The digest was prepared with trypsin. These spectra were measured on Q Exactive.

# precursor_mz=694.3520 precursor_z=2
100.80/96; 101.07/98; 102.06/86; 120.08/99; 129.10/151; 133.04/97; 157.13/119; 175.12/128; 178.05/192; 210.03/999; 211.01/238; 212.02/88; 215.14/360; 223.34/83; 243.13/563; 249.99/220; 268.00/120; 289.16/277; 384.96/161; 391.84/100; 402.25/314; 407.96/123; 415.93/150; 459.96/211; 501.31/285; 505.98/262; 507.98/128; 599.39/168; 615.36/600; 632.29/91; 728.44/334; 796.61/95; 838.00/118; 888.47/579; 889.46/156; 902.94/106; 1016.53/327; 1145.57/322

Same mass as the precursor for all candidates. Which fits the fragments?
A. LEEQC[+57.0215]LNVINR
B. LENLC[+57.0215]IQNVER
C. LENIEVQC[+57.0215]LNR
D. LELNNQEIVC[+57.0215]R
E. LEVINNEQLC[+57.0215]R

Option: A; peptide: LEEQC[+57.0215]LNVINR. b and y ions matched: 10 for A, 3 for B, 5 for C, 3 for D and 3 for E.

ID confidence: 99%
Fragment annotation: y5+ 615.36, y7+ 888.47, b2+ 243.13, a2+ 215.14, y6+ 728.44, y8+ 1016.53, y9+ 1145.57, y3+ 402.25, y4+ 501.31, y2+ 289.16, y1+ 175.12, imm(Q) 101.07, imm(C(cam)) 133.04, imm(E) 102.06